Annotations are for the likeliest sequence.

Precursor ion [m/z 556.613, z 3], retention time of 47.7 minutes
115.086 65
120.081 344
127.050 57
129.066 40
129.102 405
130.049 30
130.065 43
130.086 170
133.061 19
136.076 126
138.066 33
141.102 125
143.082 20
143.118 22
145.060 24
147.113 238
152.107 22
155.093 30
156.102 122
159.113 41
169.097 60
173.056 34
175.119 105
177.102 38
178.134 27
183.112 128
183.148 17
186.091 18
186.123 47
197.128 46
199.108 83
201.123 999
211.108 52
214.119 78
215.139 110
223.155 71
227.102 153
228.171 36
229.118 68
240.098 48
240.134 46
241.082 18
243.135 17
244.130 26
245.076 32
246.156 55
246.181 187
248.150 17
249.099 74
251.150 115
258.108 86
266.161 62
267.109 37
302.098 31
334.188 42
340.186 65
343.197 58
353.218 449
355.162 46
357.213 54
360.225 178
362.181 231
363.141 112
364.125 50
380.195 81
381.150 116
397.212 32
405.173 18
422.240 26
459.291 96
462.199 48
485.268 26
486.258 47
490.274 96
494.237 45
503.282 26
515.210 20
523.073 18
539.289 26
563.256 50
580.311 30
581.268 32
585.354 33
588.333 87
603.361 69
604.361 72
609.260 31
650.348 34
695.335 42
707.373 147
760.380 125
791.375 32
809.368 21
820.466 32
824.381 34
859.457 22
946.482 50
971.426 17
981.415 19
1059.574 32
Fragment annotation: 147.113 -> y1 +K | 246.181 -> y2 +V | 360.225 -> y3 +N | 459.291 -> y4 +V | 588.333 -> y5 +E | 760.380 -> y7 +GD | 859.457 -> y8 +V | 946.482 -> y9 +S | 1059.574 -> y10 +L | 229.118 -> b2 +DI | 609.260 -> b5 +NEH | 809.368 -> b7 +LS | 129.102 -> y1-H2O | 130.086 -> y1-NH3 | 228.171 -> y2-H2O | 343.197 -> y3-NH3 | 211.108 -> b2-H2O | 791.375 -> b7-H2O | 201.123 -> a2 | 581.268 -> a5 | 244.130 -> internal SVG | 302.098 -> internal GDE | 357.213 -> internal LSVG | 362.181 -> internal EHL-H2O | 363.141 -> internal NEH-H2O | 380.195 -> internal EHL | 381.150 -> internal NEH | 494.237 -> internal INEH
Sequence: DINEHLSVGDEVNVK - 99%
Modified residues: none
Explained intensity: 45%
Cleavages seen: 10 of 14
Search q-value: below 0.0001
Protein: General stress protein 13 (yugI, A0A0B6ANP4)
Position in protein: 46-60
Protein's organism: Priestia megaterium
Measured neutral mass: 1666.817 Da

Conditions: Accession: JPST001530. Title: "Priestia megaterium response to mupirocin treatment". Sample: Priestia megaterium NBRC 15308 = ATCC 14581. The sample: strain: NBRC 15308 (ATCC 14581). The digestion used trypsin. Analysis was carried out on Q Exactive.